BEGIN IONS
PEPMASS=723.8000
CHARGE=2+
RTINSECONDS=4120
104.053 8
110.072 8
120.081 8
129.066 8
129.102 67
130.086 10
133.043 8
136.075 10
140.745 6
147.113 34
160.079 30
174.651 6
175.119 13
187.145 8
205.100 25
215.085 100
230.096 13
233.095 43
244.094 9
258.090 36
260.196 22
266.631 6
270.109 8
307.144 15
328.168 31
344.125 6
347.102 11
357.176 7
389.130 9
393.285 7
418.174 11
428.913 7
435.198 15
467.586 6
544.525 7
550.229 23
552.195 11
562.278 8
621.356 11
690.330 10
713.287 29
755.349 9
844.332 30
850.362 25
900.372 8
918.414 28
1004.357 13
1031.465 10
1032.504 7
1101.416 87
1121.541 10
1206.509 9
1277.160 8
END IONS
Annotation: 147.11 -> y1, 307.14 -> y2, 435.20 -> y3, 550.23 -> y4, 713.29 -> y5, 844.33 -> y6, 1004.36 -> y7, 1101.42 -> y8, 233.10 -> b2, 129.10 -> y1-H2O, 130.09 -> y1-NH3, 418.17 -> y3-NH3, 215.09 -> b2-H2O, 328.17 -> b3-H2O, 205.10 -> a2, 230.10 -> int(PC[+57.0215]-CO), 244.09 -> int(DQ), 258.09 -> int(PC[+57.0215]), 389.13 -> int(PC[+57.0215]M), 552.20 -> int(PC[+57.0215]MY), 104.05 -> Imm-M, 133.04 -> Imm-C(cam), 136.08 -> Imm-Y
First choice: MTLPC[+57.0215]MYDQC[+57.0215]K (confidence 99%)
Modified residues: carbamidomethylation on C5 and carbamidomethylation on C10
Share of listed intensity explained: 67%
Source protein: Glucocorticoid receptor (NR3C1, P04150)
Position in protein: 634-644
Taxon: Homo sapiens
Observed mass: 1445.585 Da
Order taken from the database: M1-T2

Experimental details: Sample source (organism): Homo sapiens. Conditions of this sample: material: cultured cells; fraction: HILIC fraction 13. The peptides come from proteins digested with trypsin. Precursor fragmentation: HCD.